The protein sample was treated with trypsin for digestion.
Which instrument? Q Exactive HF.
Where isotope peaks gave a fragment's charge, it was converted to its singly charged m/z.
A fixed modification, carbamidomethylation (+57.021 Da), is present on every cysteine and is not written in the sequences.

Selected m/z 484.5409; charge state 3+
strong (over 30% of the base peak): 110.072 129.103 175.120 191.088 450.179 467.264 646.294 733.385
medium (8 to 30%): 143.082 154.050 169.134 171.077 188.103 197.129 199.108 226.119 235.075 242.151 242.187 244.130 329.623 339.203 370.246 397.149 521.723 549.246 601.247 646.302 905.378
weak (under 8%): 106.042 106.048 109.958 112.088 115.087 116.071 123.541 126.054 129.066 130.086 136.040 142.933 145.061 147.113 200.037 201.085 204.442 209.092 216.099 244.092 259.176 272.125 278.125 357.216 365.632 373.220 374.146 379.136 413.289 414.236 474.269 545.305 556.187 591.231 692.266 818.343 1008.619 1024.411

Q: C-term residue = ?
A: That is arginine (R).

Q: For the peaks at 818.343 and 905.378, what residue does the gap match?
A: The observed gap, 87.035, agrees with the residue mass of serine (S), 87.032.

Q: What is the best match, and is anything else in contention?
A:
  NTGHHSGDPVCDR (0.99)

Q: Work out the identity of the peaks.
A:
Imm-H	110.072
Imm-R-NH3	112.088
y1	175.120
a2	188.103
b2	216.099
int. HSGD	397.149
y3	450.179
y9 2+	521.723
y4	549.246
y5	646.294
y7	818.343
y8	905.378